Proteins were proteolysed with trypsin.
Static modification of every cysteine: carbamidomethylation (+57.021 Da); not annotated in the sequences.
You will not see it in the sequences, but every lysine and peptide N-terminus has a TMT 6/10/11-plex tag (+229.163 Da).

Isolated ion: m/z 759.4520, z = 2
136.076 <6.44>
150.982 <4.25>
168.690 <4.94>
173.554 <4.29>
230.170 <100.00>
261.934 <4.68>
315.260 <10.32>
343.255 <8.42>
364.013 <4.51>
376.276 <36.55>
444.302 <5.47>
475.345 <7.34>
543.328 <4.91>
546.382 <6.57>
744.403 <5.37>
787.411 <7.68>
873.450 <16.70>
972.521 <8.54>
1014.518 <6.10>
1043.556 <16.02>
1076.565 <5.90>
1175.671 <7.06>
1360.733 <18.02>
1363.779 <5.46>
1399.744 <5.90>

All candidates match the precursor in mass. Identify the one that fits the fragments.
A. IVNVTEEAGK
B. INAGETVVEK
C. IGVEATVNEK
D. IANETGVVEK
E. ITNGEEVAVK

Option: E; peptide: ITNGEEVAVK.

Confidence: very high, 99%
Ions assigned: 230.170 [whole tag] | 376.276 [y1] | 873.450 [b6] | 1043.556 [b8] | 315.260 [a1] | 972.521 [b7] | 343.255 [b1] | 475.345 [y2] | 546.382 [y3] | 444.302 [b2] | 744.403 [b5]